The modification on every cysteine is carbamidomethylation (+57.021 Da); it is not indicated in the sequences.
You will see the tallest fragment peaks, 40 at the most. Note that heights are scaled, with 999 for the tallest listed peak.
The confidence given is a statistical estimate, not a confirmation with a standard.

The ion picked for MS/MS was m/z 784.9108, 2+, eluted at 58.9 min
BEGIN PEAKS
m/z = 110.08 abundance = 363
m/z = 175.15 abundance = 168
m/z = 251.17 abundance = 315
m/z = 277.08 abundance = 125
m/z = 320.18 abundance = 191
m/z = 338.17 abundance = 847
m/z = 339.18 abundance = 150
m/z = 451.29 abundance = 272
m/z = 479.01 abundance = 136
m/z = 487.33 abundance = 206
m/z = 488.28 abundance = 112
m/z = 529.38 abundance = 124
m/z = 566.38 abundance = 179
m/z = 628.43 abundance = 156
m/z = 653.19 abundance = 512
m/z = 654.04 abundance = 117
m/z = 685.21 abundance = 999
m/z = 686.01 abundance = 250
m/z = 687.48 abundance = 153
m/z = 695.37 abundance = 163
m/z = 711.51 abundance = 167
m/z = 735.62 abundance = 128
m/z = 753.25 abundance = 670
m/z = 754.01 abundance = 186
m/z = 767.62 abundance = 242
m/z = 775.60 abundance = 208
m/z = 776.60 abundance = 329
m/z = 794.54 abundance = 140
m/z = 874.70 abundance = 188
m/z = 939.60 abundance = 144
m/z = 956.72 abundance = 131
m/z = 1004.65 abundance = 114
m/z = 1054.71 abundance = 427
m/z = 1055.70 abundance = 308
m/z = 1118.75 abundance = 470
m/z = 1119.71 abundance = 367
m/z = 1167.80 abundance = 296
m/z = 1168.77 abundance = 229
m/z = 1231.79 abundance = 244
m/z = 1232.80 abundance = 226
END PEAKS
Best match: AEHLDEVM[+15.9949]VQLLR
Posterior probability: 99%
Runners-up: none close
Modified residues: oxidation on M8
Calculated monoisotopic mass: 1567.8028 Da
Error: +2.7 ppm
Cleavages seen: 9 of 12
Assignments: y11 2+ at 685.21 | b3 at 338.17 | y9 at 1118.75 | y9 13C at 1119.71 | imm(H) at 110.08 | b4 at 451.29 | y10 at 1231.79 | y10 13C at 1232.80 | y6 at 775.60 | b3-H2O at 320.18 | y7 at 874.70 | b5 at 566.38 | y1 at 175.15 | b6 at 695.37 | y5 at 628.43 | b7 at 794.54 | y4 at 529.38

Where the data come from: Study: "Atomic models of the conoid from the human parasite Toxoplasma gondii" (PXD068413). In terms of species, the sample is from Toxoplasma gondii. Cryo-EM structures of the Toxoplasma gondii conoid complexes were determined and conoid proteins identified. Proteomics of isolated conoid preparations (gel-separated, pooled sections) supported protein identification; a single run is deposited. Peptides were produced with trypsin as the protease. Instrument = Orbitrap Eclipse. Low-resolution MS/MS; allow 0.5 m/z on fragment masses.